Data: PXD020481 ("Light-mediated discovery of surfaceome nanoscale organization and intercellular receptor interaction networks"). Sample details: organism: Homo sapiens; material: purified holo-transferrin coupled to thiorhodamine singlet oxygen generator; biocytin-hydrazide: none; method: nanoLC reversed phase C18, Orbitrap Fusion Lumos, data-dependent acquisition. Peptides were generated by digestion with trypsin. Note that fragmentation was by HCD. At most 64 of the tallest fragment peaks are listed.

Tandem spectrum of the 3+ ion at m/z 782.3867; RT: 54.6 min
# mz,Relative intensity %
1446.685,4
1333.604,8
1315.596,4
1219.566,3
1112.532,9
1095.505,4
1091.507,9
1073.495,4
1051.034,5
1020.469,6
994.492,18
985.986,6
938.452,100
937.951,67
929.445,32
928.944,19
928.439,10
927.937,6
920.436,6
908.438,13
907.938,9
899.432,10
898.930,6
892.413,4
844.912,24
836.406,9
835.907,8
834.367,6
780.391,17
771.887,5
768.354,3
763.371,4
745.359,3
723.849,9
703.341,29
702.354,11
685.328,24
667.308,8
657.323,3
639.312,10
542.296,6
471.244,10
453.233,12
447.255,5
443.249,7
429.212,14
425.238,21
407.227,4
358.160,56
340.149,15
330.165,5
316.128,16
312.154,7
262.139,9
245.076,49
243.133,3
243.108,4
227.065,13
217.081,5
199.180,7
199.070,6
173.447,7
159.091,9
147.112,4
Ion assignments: -
Interpretation: no peptide assigned
Observed mass: 2344.138 Da